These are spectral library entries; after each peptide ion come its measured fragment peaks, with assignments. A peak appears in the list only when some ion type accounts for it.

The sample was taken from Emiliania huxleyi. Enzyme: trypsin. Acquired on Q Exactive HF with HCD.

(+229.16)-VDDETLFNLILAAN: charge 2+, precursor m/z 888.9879
115.0870 | 3 <int AA-CO>; 120.0812 | 100 <immonium F>;
133.0611 | 31 <y1>; 143.0818 | 3 <int AA>;
157.1339 | 10 <int LA-CO>; 185.1288 | 21 <int LA>;
186.0877 | 6 <y2-H2O>; 187.0716 | 13 <y2-NH3>;
199.1808 | 10 <int LI-CO>; 200.1397 | 8 <int NL-CO>;
204.0983 | 17 <y2>; 215.1395 | 2 <int TL>;
227.1757 | 9 <int LI>; 228.1345 | 7 <int NL>;
230.1706 | 17 <tag ion>; 233.1651 | 5 <int LF-CO>;
234.1240 | 2 <int FN-CO>; 256.1659 | 7 <int LAA>;
261.1601 | 4 <int LF>; 262.1190 | 39 <int FN>;
275.1356 | 2 <y3>; 298.2127 | 3 <int ILA>;
329.2385 | 4 <b1>; 341.2188 | 2 <int NLI>;
375.2029 | 10 <int LFN>; 444.2658 | 8 <b2>;
559.2929 | 17 <b3>; 688.3361 | 12 <b4>;
771.3727 | 24 <b5-H2O>; 789.3834 | 26 <b5>;
874.4710 | 3 <a6>; 884.4572 | 12 <b6-H2O>;
902.4675 | 61 <b6>; 1049.5371 | 10 <b7>;
1163.5782 | 11 <b8>
Chance of being right: 99%

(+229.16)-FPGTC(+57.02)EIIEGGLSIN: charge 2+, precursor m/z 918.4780
102.0555 | 12 <immonium E>; 120.0811 | 14 <immonium F>;
133.0432 | 5 <immonium C(cam)>; 133.0611 | 56 <y1>;
229.1186 | 9 <y2-NH3>; 230.1705 | 86 <tag ion>;
240.1344 | 14 <int GLS-H2O>; 244.0931 | 7 <int EGG>;
246.1451 | 18 <y2>; 258.1451 | 6 <int GLS>;
300.1557 | 7 <int IEG>; 315.1662 | 6 <y3-H2O>;
349.2439 | 20 <a1>; 377.2389 | 58 <b1>;
531.3143 | 13 <b3>; 545.2028 | 8 <int PGTC(+57.02)E>;
614.3495 | 9 <b4-H2O>; 632.3611 | 28 <b4>;
792.3909 | 7 <b5>; 893.4406 | 9 <a6>;
921.4346 | 100 <b6>; 1034.5187 | 39 <b7>
Chance of being right: 99%

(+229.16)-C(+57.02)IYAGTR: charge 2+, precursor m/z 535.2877
112.0874 | 6 <immonium R-NH3>; 136.0760 | 16 <immonium Y>;
157.1086 | 2 <y1-H2O>; 158.0927 | 20 <y1-NH3>;
175.1193 | 32 <y1>; 230.1706 | 100 <tag ion>;
259.1404 | 4 <y2-NH3>; 316.1620 | 4 <y3-NH3>;
362.2063 | 12 <a1>; 387.1991 | 3 <y4-NH3>;
390.2013 | 29 <b1>; 404.2254 | 3 <y4>;
475.2908 | 9 <a2>; 503.2858 | 25 <b2>;
567.2896 | 4 <y5>; 638.3542 | 4 <a3>;
666.3490 | 17 <b3>; 680.3736 | 5 <y6>;
737.3867 | 7 <b4>; 794.4077 | 6 <b5>
Chance of being right: 99%

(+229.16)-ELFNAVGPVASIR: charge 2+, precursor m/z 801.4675
120.0811 | 12 <immonium F>; 158.0927 | 8 <y1-NH3>;
175.1192 | 28 <y1>; 230.1705 | 100 <tag ion>;
254.1502 | 9 <int VGP>; 331.2180 | 24 <a1>;
358.2094 | 4 <y3-NH3>; 359.2131 | 41 <b1>;
444.3028 | 6 <a2>; 472.2974 | 17 <b2>;
591.3701 | 5 <a3>; 619.3658 | 6 <b3>;
699.4143 | 6 <y7>; 733.4089 | 11 <b4>;
798.4844 | 3 <y8>; 804.4453 | 11 <b5>;
869.5211 | 5 <y9>; 903.5141 | 7 <b6>;
960.5362 | 7 <b7>; 983.5648 | 5 <y10>;
1243.7163 | 4 <y12>
Chance of being right: 99%